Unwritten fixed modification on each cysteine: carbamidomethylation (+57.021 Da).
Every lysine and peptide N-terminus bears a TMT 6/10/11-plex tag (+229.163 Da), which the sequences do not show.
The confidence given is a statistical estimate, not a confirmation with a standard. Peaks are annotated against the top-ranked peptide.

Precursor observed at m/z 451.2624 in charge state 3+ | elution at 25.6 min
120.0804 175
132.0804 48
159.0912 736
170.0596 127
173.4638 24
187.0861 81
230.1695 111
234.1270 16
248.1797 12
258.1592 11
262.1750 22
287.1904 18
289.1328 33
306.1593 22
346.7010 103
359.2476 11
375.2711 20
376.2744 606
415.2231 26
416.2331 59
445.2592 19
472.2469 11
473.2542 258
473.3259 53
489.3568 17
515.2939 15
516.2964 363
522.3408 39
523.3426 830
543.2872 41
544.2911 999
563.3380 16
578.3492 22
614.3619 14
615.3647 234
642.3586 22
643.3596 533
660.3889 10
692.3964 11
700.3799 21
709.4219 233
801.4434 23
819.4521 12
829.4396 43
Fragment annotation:
120.0804 F immonium
159.0912 W immonium
230.1695 cleaved tag
262.1750 y2++
287.1904 b1+
346.7010 y3-NH3++
359.2476 y1-NH3+
376.2744 y1+
416.2331 b2+
445.2592 precursor-H2O+++
473.2542 b3+
516.2964 a4+
523.3426 y2+
544.2911 b4+
615.3647 a5+
643.3596 b5+
692.3964 y3-NH3+
709.4219 y3+
801.4434 a6+
829.4396 b6+
Best match: GEGAVWFK, very strong
Share of listed intensity explained: 88% | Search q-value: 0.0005 | Species: Chaetomium thermophilum | Order not fixed by the main ion series: none

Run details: Sample origin: Thermochaetoides thermophila. Sample details: strain: CGMCC 3.17990; material: mycelium; medium: CCM medium; time: 3 days growth; temperature: 30, 50 and 55 °C mixed in one TMT set; fraction: 11. Protease for the digest: trypsin. Spectra were recorded on Q Exactive Plus using HCD fragmentation.